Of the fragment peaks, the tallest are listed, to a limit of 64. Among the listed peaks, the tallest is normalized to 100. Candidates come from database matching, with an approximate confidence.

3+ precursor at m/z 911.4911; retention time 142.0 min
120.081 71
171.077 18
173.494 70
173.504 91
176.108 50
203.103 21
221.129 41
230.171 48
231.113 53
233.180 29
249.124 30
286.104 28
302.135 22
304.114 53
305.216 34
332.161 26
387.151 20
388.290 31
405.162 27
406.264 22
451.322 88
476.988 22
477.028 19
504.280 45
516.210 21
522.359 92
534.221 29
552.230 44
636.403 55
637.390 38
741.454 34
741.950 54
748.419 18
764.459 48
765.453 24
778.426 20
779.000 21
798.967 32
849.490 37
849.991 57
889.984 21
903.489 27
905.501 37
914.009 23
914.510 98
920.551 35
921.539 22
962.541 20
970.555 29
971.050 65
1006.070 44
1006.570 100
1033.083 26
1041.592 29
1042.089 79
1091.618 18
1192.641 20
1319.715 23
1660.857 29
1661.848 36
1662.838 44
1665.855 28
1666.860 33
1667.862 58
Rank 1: FTTSDVAAIETDK(+304.21)EGVQNAK(+304.21)
Assignment confidence: almost certain, 99%
Not ruled out: -
Modifications: a TMTpro tag on K13 and a TMTpro tag on K20 | Calculated mass: 2731.4525 Da | Matched intensity: 56% | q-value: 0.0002 | Observed mass: 2731.451 Da | Order taken from the database: F1-T2, T3-D5, K13-E14, G15-V16
Annotated peaks: [(120.08, "Imm-F"), (221.13, "a2"), (231.11, "b2-H2O"), (249.12, "b2"), (286.10, "internal TSD-H2O"), (302.14, "internal SDV"), (304.11, "internal TSD"), (305.22, "whole tag"), (332.16, "b3-H2O"), (405.16, "internal TTSD"), (451.32, "y1"), (522.36, "y2"), (534.22, "b5-H2O"), (552.23, "b5"), (636.40, "y3"), (741.45, "y8++"), (741.95, "y8++ isotope"), (764.46, "y4"), (778.43, "internal ETDK(+304.21)"), (798.97, "y9++"), (849.49, "y10++"), (849.99, "y10++ isotope"), (914.01, "y11++"), (920.55, "y6"), (970.56, "y12++"), (971.05, "y12++ isotope"), (1006.07, "y13++"), (1006.57, "y13++ isotope"), (1033.08, "y14-NH3++"), (1041.59, "y14++"), (1666.86, "b13-NH3"), (1667.86, "b13-NH3 isotope")]

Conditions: Taxon: Mus musculus. Proteolysis: trypsin. Instrument used: Orbitrap Fusion. Fragmentation used: HCD.